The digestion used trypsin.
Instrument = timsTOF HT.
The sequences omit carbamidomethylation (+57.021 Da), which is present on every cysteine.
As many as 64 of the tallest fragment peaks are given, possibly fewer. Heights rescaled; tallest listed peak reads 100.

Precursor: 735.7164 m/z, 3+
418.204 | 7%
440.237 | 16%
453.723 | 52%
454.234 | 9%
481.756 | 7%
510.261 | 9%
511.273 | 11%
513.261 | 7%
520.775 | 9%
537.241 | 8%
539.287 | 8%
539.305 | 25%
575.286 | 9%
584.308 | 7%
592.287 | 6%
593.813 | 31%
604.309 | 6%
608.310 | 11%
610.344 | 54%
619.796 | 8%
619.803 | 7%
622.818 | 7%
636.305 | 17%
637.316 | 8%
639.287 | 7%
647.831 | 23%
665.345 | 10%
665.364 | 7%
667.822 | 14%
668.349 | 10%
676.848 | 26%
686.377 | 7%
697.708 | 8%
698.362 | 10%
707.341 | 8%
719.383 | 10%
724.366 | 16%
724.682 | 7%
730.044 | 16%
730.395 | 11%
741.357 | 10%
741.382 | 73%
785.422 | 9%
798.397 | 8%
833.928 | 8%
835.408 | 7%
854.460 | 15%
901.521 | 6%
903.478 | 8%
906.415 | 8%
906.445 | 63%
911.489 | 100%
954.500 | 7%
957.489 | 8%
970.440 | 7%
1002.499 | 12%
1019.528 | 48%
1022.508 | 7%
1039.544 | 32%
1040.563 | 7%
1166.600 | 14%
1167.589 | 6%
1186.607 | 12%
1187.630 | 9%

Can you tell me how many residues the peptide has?
The peptide is 20 residues long.

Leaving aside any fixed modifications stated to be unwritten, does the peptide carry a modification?
No, nothing to report.

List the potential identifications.
NPSTHVAQAIFQGLMAVQHR
Confidence: 99%

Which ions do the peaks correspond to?
440.237 y3 | 539.305 y4 | 610.344 y5 | 741.382 y6 | 854.460 y7 | 911.489 y8 | 1039.544 y9 | 1186.607 y10 | 593.813 y10++ | 785.422 y14++ | 903.478 y16++ | 537.241 b5 | 636.305 b6 | 707.341 b7 | 835.408 b8 | 418.204 b8++ | 906.445 b9 | 453.723 b9++ | 1019.528 b10 | 510.261 b10++ | 1166.600 b11 | 647.831 b12++ | 798.397 b15++ | 833.928 b16++ | 724.366 y6-NH3 | 1022.508 y9-NH3 | 1002.499 b10-NH3 | 575.286 b11-NH3++ | 667.822 b13-NH3++ | 730.044 p-NH3+++

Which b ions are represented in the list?
b5, b6, b7, b8, b9, b10, b11, b12, b15 and b16.

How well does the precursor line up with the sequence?
The theoretical m/z is 735.7164, which gives an error of 0.0 ppm.

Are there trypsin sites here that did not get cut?
None.